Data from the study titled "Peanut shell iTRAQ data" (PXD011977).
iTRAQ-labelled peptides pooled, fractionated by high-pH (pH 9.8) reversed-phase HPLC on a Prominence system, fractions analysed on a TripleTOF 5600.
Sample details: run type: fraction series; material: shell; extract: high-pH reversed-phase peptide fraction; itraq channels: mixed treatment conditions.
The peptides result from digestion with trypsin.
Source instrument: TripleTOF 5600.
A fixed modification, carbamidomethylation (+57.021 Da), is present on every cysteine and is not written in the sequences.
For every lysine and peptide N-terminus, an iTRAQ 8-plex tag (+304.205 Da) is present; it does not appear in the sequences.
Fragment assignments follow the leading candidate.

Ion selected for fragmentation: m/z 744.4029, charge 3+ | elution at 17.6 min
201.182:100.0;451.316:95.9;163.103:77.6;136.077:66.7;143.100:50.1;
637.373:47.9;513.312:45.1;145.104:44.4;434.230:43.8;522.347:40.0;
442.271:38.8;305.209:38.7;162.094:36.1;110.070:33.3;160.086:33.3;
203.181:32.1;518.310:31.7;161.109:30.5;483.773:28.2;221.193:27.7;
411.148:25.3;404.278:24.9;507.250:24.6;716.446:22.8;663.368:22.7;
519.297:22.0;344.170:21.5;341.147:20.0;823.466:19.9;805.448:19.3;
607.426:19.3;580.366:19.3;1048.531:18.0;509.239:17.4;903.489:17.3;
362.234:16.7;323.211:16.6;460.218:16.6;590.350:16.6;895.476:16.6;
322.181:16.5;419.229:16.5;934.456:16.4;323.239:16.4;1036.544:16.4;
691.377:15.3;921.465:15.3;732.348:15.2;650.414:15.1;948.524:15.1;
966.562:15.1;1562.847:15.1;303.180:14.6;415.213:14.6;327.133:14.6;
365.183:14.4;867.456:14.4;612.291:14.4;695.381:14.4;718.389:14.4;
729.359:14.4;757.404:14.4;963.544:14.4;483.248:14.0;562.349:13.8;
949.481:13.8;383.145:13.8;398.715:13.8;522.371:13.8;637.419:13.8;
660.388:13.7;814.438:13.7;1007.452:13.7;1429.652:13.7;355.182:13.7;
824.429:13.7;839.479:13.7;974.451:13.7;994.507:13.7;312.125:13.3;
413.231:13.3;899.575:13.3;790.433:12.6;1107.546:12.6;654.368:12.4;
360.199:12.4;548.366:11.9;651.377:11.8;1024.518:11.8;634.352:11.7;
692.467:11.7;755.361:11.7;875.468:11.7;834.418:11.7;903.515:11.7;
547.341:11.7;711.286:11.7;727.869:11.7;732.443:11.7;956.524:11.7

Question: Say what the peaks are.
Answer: y1 = 451.316 | y2 = 522.347 | y3 = 637.373 | y4 = 823.466 | y10(2+) = 718.389 | y14(2+) = 895.476 | b1 = 442.271 | b2 = 513.312 | b5(2+) = 398.715 | b6 = 867.456 | b6(2+) = 434.230 | b7(2+) = 483.773 | y4-18 = 805.448 | b7-18 = 948.524 | Imm-H = 110.070 | tag ion = 305.209

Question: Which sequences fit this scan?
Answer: HAPEGAVLEAEWN[+0.9840]AK (almost certain, 99%)

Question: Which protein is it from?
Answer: transketolase (Ahy_B09g099515, A0A444XUY6), residues 396 to 410.

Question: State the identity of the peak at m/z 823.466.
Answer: You are looking at y4 at m/z 823.466, which corresponds to the last 4 residues (WNAK), charge 1+.